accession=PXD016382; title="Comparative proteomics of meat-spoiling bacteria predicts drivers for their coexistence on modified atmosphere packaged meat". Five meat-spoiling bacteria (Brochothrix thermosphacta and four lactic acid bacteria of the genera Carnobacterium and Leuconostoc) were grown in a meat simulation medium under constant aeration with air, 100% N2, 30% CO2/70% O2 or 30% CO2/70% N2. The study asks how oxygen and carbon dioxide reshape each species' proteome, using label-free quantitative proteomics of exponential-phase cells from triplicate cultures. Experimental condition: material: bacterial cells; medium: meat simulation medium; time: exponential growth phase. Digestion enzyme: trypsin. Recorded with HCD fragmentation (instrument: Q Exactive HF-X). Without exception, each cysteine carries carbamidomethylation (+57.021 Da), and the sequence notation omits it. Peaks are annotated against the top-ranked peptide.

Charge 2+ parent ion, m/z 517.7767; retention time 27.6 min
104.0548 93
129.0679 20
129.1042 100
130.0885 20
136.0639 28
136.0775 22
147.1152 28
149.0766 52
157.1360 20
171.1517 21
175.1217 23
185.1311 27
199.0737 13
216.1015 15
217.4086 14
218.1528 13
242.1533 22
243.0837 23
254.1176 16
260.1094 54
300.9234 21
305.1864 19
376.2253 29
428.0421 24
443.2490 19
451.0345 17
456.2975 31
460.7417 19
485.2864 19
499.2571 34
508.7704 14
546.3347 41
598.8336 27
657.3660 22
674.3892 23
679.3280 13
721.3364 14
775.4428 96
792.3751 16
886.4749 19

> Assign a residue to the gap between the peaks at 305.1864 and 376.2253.
Measured gap 71.0389 versus residue mass 71.0371: a match to alanine (A).

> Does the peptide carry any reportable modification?
None.

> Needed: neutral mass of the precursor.
Using (m/z − 1.00728) × 2, the mass is 1033.539 Da.

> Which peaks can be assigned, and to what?
imm M	104.0548
y1-H2O	129.1042
y1-NH3	130.0885
y1	147.1152
int. IA-CO	157.1360
int. IA	185.1311
y2	218.1528
int. GIA	242.1533
b2-NH3	243.0837
b2	260.1094
y3	305.1864
y4	376.2253
y9-H2O^2	443.2490
parent-H2O^2	508.7704
y6	546.3347
y7-NH3	657.3660
y7	674.3892
y8	775.4428
y9-NH3	886.4749

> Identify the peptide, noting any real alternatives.
1. MQTQGIASAK	firm, 99%

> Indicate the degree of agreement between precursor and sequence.
Since the calculated m/z is 517.7686, the error works out to +15.7 ppm.

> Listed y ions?
y1, y2, y3, y4, y6, y7 and y8.